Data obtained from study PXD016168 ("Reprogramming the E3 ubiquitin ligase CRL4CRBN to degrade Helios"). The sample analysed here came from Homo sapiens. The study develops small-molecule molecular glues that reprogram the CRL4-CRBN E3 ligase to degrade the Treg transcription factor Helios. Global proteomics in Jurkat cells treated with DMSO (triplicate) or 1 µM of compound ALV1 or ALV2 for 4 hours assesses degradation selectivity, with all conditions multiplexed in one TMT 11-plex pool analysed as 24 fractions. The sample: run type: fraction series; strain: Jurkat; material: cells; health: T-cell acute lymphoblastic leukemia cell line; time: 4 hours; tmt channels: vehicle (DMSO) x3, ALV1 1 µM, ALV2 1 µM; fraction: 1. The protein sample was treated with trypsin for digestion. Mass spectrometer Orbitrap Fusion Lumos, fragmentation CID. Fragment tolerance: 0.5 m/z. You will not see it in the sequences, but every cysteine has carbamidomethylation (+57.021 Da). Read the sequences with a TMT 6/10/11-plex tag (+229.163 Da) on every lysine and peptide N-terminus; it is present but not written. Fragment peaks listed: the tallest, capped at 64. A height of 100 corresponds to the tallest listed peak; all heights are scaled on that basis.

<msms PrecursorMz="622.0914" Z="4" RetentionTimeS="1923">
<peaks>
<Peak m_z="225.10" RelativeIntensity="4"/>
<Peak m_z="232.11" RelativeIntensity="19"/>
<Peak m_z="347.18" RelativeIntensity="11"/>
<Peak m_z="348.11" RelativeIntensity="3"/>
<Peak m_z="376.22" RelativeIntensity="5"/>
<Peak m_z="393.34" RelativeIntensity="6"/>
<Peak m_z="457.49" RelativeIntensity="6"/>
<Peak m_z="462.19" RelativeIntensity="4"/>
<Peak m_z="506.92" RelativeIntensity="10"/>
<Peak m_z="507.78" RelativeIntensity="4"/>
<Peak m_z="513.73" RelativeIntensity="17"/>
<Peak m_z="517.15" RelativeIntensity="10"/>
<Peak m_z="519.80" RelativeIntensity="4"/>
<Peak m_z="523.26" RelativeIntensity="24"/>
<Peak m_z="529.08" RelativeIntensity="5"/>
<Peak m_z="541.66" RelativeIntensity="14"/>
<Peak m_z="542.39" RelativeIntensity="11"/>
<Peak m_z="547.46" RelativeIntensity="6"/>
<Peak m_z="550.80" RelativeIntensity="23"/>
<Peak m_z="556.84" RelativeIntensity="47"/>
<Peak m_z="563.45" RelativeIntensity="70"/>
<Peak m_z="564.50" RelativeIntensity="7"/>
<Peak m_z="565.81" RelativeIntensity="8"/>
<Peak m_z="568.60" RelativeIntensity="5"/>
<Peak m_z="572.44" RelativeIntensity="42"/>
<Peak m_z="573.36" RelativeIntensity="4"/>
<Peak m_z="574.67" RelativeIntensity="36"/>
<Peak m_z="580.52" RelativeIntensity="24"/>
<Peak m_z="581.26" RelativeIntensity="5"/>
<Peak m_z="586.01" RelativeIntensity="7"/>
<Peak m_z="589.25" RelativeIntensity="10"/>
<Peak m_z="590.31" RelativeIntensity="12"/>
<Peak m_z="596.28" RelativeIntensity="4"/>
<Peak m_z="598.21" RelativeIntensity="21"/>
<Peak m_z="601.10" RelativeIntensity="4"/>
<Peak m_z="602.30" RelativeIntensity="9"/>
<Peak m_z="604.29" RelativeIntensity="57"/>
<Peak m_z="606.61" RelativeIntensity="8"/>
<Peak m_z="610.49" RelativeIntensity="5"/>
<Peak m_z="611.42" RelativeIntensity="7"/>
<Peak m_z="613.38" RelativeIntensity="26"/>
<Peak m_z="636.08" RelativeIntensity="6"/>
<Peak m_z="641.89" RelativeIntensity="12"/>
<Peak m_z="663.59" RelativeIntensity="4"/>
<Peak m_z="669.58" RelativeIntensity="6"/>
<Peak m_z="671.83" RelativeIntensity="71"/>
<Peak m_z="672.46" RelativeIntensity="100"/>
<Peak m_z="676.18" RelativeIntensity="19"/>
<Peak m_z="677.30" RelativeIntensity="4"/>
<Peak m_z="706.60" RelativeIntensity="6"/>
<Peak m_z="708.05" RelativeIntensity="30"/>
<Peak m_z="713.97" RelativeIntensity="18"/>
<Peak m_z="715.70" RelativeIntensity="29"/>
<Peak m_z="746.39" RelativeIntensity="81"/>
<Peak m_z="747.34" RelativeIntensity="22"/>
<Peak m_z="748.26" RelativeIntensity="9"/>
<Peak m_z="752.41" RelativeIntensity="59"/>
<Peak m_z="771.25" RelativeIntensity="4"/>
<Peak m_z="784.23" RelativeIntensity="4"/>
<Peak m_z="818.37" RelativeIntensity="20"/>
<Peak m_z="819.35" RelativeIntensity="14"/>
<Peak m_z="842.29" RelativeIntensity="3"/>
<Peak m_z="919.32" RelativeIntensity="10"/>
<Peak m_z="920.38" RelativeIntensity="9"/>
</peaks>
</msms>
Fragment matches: 232.11 is y2 | 347.18 is y3 | 393.34 is b3++ | 462.19 is y4 | 506.92 is b5++ | 523.26 is b11+++ | 550.80 is b6++ or b12-H2O+++ | 556.84 is b12+++ | 572.44 is y11++ | 580.52 is b13+++ | 586.01 is b7++ | 604.29 is b14+++ | 641.89 is b15+++ | 671.83 is b9++ | 676.18 is y6 | 677.30 is y6 isotope | 713.97 is b17+++ | 715.70 is b10++ | 747.34 is y7 | 748.26 is y7 isotope | 752.41 is b18+++ | 818.37 is y8 | 819.35 is y8 isotope | 919.32 is y9
Putative peptide: KVVQVSAGDSHTAALTDDGR (99%)
Chemical formula: C99[13C]8H179N29[15N]2O36
Theoretical neutral mass: 2484.3338 Da
Mass error: +1.1 ppm
Matched intensity: 49%
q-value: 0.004
Protein: Regulator of chromosome condensation (RCC1, P18754)
Location: 120-139
Cleavage: one end was not made by the enzyme
Order not shown by the fragments: K1-V3, Q4-V5, S6-A7, G8-D9, G19-R20